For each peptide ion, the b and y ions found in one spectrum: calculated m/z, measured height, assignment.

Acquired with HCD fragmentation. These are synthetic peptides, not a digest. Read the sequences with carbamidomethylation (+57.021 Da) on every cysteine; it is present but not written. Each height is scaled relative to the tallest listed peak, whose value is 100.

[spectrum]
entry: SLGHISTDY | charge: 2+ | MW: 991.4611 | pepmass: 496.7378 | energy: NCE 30
peak_mz: 182.0812 int: 100 label: y1
peak_mz: 201.1234 int: 15 label: b2
peak_mz: 297.1081 int: 29 label: y2
peak_mz: 395.2037 int: 42 label: b4
peak_mz: 398.1558 int: 2 label: y3
peak_mz: 406.2009 int: 8 label: b8(2+)
peak_mz: 508.2878 int: 42 label: b5
peak_mz: 595.3198 int: 14 label: b6
peak_mz: 696.3675 int: 10 label: b7
peak_mz: 792.3522 int: 16 label: y7
peak_mz: 811.3945 int: 64 label: b8

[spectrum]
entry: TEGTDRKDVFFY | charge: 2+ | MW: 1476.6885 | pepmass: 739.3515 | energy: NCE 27
peak_mz: 182.0812 int: 34 label: y1
peak_mz: 231.0975 int: 64 label: b2
peak_mz: 288.1190 int: 6 label: b3
peak_mz: 329.1496 int: 99 label: y2
peak_mz: 452.2120 int: 14 label: b8(2+)
peak_mz: 476.2180 int: 8 label: y3
peak_mz: 487.7584 int: 13 label: y7(2+)
peak_mz: 501.7462 int: 19 label: b9(2+)
peak_mz: 504.1936 int: 9 label: b5
peak_mz: 575.2864 int: 87 label: y4
peak_mz: 624.3064 int: 35 label: y10(2+)
peak_mz: 648.8146 int: 85 label: b11(2+)
peak_mz: 688.8277 int: 12 label: y11(2+)
peak_mz: 788.3897 int: 20 label: b7
peak_mz: 903.4166 int: 51 label: b8
peak_mz: 974.5094 int: 22 label: y7
peak_mz: 1002.4850 int: 62 label: b9
peak_mz: 1149.5535 int: 100 label: b10
peak_mz: 1247.6055 int: 35 label: y10
peak_mz: 1296.6219 int: 11 label: b11

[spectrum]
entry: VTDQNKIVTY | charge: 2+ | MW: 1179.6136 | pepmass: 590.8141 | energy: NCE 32
peak_mz: 182.0812 int: 84 label: y1
peak_mz: 201.1234 int: 35 label: b2
peak_mz: 283.1288 int: 100 label: y2
peak_mz: 316.1503 int: 2 label: b3
peak_mz: 343.6770 int: 3 label: b6(2+)
peak_mz: 400.2191 int: 2 label: b7(2+)
peak_mz: 444.2089 int: 5 label: b4
peak_mz: 558.2518 int: 12 label: b5
peak_mz: 623.3763 int: 6 label: y5
peak_mz: 686.3468 int: 26 label: b6
peak_mz: 737.4192 int: 9 label: y6
peak_mz: 799.4308 int: 74 label: b7
peak_mz: 865.4778 int: 4 label: y7
peak_mz: 898.4993 int: 39 label: b8
peak_mz: 980.5048 int: 15 label: y8
peak_mz: 999.5469 int: 13 label: b9
peak_mz: 1081.5524 int: 6 label: y9

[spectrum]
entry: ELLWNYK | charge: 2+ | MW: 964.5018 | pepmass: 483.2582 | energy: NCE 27
peak_mz: 147.1128 int: 5 label: y1
peak_mz: 243.1339 int: 15 label: b2
peak_mz: 305.6528 int: 2 label: y4(2+)
peak_mz: 310.1761 int: 19 label: y2
peak_mz: 362.1949 int: 27 label: y5(2+)
peak_mz: 424.2191 int: 45 label: y3
peak_mz: 610.2984 int: 100 label: y4
peak_mz: 723.3824 int: 56 label: y5
peak_mz: 836.4665 int: 3 label: y6

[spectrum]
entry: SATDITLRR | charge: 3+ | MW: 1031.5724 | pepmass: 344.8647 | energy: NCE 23
peak_mz: 159.0764 int: 9 label: b2
peak_mz: 175.1190 int: 2 label: y1
peak_mz: 329.7216 int: 14 label: y5(2+)
peak_mz: 387.2350 int: 9 label: y6(2+)
peak_mz: 437.7589 int: 100 label: y7(2+)
peak_mz: 473.2774 int: 22 label: y8(2+)

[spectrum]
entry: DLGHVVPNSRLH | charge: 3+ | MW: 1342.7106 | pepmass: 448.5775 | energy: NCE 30
peak_mz: 156.0768 int: 29 label: y1
peak_mz: 212.1030 int: 6 label: b4(2+)
peak_mz: 229.1183 int: 18 label: b2
peak_mz: 256.6506 int: 3 label: y4(2+)
peak_mz: 261.6372 int: 2 label: b5(2+)
peak_mz: 269.1608 int: 3 label: y2
peak_mz: 286.1397 int: 2 label: b3
peak_mz: 311.1714 int: 3 label: b6(2+)
peak_mz: 359.6978 int: 1 label: b7(2+)
peak_mz: 362.1985 int: 100 label: y6(2+)
peak_mz: 411.7327 int: 14 label: y7(2+)
peak_mz: 423.1987 int: 34 label: b4
peak_mz: 425.2619 int: 4 label: y3
peak_mz: 461.2669 int: 6 label: y8(2+)
peak_mz: 512.2939 int: 27 label: y4
peak_mz: 522.2671 int: 39 label: b5
peak_mz: 529.7963 int: 12 label: y9(2+)
peak_mz: 538.2858 int: 14 label: b10(2+)
peak_mz: 558.3071 int: 18 label: y10(2+)
peak_mz: 594.8278 int: 5 label: b11(2+)
peak_mz: 614.8491 int: 1 label: y11(2+)
peak_mz: 621.3355 int: 30 label: b6
peak_mz: 626.3369 int: 33 label: y5
peak_mz: 723.3896 int: 92 label: y6
peak_mz: 822.4581 int: 23 label: y7
peak_mz: 832.4312 int: 1 label: b8
peak_mz: 921.5265 int: 12 label: y8

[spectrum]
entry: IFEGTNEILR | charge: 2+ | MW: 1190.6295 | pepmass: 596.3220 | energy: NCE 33
peak_mz: 175.1190 int: 12 label: y1
peak_mz: 261.1598 int: 21 label: b2
peak_mz: 288.2030 int: 8 label: y2
peak_mz: 390.2024 int: 1 label: b3
peak_mz: 401.2871 int: 5 label: y3
peak_mz: 530.3297 int: 4 label: y4
peak_mz: 539.7800 int: 2 label: y9(2+)
peak_mz: 644.3726 int: 10 label: y5
peak_mz: 745.4203 int: 10 label: y6
peak_mz: 802.4418 int: 64 label: y7
peak_mz: 931.4843 int: 100 label: y8
peak_mz: 1078.5527 int: 28 label: y9

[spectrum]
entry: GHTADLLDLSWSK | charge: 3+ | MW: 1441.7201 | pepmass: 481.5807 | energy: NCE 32
peak_mz: 147.1128 int: 14 label: y1
peak_mz: 195.0876 int: 35 label: b2
peak_mz: 234.1448 int: 45 label: y2
peak_mz: 296.1353 int: 15 label: b3
peak_mz: 298.1454 int: 6 label: b6(2+)
peak_mz: 310.6738 int: 2 label: y5(2+)
peak_mz: 367.1725 int: 5 label: b4
peak_mz: 420.2242 int: 29 label: y3
peak_mz: 482.1994 int: 65 label: b5
peak_mz: 507.2562 int: 64 label: y4
peak_mz: 595.2834 int: 100 label: b6
peak_mz: 620.3402 int: 35 label: y5
peak_mz: 708.3675 int: 6 label: b7
peak_mz: 735.3672 int: 88 label: y6
peak_mz: 823.3945 int: 13 label: b8
peak_mz: 848.4512 int: 8 label: y7

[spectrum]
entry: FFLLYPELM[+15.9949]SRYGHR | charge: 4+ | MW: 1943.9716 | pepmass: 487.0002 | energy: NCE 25
peak_mz: 175.1190 int: 3 label: y1
peak_mz: 295.1441 int: 17 label: b2
peak_mz: 345.8433 int: 2 label: y8(3+)
peak_mz: 388.2015 int: 1 label: y6(2+)
peak_mz: 408.2282 int: 35 label: b3
peak_mz: 421.2084 int: 79 label: y10(3+)
peak_mz: 461.7192 int: 8 label: y7(2+)
peak_mz: 475.5628 int: 5 label: y11(3+)
peak_mz: 518.2613 int: 28 label: y8(2+)
peak_mz: 521.3123 int: 15 label: b4
peak_mz: 582.7826 int: 23 label: y9(2+)
peak_mz: 631.3090 int: 100 label: y10(2+)
peak_mz: 684.3755 int: 5 label: b5
peak_mz: 712.8406 int: 8 label: y11(2+)
peak_mz: 769.3826 int: 3 label: y12(2+)

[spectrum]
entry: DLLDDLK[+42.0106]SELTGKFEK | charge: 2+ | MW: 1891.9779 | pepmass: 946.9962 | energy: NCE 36
peak_mz: 147.1128 int: 18 label: y1
peak_mz: 229.1183 int: 100 label: b2
peak_mz: 276.1554 int: 6 label: y2
peak_mz: 342.2024 int: 23 label: b3
peak_mz: 423.2238 int: 33 label: y3
peak_mz: 457.2293 int: 20 label: b4
peak_mz: 551.3188 int: 17 label: y4
peak_mz: 572.2562 int: 22 label: b5
peak_mz: 608.3402 int: 36 label: y5
peak_mz: 685.3403 int: 6 label: b6
peak_mz: 709.3879 int: 38 label: y6
peak_mz: 822.4720 int: 22 label: y7
peak_mz: 951.5146 int: 11 label: y8
peak_mz: 1038.5466 int: 81 label: y9
peak_mz: 1208.6521 int: 37 label: y10
peak_mz: 1321.7362 int: 18 label: y11
peak_mz: 1436.7632 int: 8 label: y12
peak_mz: 1551.7900 int: 19 label: y13

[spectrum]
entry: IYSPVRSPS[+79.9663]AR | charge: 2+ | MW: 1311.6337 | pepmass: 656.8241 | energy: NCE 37
peak_mz: 175.1190 int: 100 label: y1
peak_mz: 246.1561 int: 25 label: y2
peak_mz: 277.1547 int: 57 label: b2
peak_mz: 364.1867 int: 15 label: b3
peak_mz: 461.2395 int: 35 label: b4
peak_mz: 716.4090 int: 7 label: b6
peak_mz: 803.4410 int: 10 label: b7